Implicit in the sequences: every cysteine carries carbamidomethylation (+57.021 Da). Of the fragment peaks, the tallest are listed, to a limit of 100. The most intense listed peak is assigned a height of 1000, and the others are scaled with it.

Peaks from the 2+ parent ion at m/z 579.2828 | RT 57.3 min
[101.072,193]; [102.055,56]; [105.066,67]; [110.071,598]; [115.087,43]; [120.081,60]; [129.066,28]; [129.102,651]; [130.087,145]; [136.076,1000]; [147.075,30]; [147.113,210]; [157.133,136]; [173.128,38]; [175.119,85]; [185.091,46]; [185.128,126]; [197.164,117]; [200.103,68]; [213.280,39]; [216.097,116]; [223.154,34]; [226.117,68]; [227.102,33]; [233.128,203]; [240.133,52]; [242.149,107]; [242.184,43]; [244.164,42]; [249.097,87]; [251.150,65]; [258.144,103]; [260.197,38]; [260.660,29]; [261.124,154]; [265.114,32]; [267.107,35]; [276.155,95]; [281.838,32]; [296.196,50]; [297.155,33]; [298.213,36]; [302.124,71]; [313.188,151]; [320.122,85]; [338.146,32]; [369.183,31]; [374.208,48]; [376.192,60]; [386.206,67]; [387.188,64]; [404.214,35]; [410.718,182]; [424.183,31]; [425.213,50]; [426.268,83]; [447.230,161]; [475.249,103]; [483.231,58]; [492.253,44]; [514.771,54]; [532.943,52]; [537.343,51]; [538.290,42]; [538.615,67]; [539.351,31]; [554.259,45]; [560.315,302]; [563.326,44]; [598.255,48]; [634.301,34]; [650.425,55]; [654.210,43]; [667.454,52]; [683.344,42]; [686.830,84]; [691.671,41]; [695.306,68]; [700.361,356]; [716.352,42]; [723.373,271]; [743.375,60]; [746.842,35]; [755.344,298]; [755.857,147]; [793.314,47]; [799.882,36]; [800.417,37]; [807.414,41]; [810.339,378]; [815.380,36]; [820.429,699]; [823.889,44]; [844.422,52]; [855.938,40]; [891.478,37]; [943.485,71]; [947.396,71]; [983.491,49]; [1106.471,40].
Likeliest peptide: SSYPYIASNR, 0.99
Formula: C51H76N14O17
Precursor error: -0.2 ppm
Matched intensity: 30%
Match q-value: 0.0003
Taxon: Mus musculus
Measured neutral mass: 1156.551 Da
Order not shown by the fragments: S8-N9
Peak assignments: 136.076 -> Imm-Y; 820.429 -> y7; 560.315 -> y5; 723.373 -> y6; 410.718 -> y7++; 447.230 -> y4; 320.122 -> b3-H2O; 175.119 -> y1; 386.206 -> int IASN; 376.192 -> y3; 983.491 -> y8; 374.208 -> int PYI; 598.255 -> b5; 492.253 -> y8++; 424.183 -> int YPY; 147.075 -> a2

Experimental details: The biological material was derived from Mus musculus. The sample: genotype: wild type; material: intestine; extract: integral membrane fraction (carbonate-extracted); time: adult. Peptides were produced with trypsin as the protease.